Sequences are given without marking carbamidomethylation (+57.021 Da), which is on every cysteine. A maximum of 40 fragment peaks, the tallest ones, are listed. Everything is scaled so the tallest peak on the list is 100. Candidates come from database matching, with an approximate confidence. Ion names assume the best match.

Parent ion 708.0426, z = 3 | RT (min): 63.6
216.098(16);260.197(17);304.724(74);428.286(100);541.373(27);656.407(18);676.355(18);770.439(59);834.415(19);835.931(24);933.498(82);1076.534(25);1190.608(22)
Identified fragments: y2 +LK = 260.197, y4 +PA = 428.286, y5 +L = 541.373, y6 +D = 656.407, y7 +N = 770.439, y8 +Y = 933.498, b7 = 834.415, b9 +LE = 1076.534
Peptide: IKQM(+15.99)TTDLEIYNDLPALK
P(correct): 90%
Precursor error: +1.5 ppm
Share of listed intensity explained: 69%
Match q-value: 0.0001
Protein: Intraflagellar transport protein 74 homolog (IFT74, Q96LB3)
Stretches of unproven order: I1-D7, L8-E9, P15-A16, L17-K18

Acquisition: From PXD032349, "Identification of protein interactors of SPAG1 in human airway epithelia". Material from Homo sapiens was analysed. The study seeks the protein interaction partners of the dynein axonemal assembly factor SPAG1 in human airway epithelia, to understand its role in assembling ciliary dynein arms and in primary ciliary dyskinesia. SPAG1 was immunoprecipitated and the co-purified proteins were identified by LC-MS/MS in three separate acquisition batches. The digesting enzyme was trypsin. MS2 spectra: HCD, acquired on Q Exactive HF.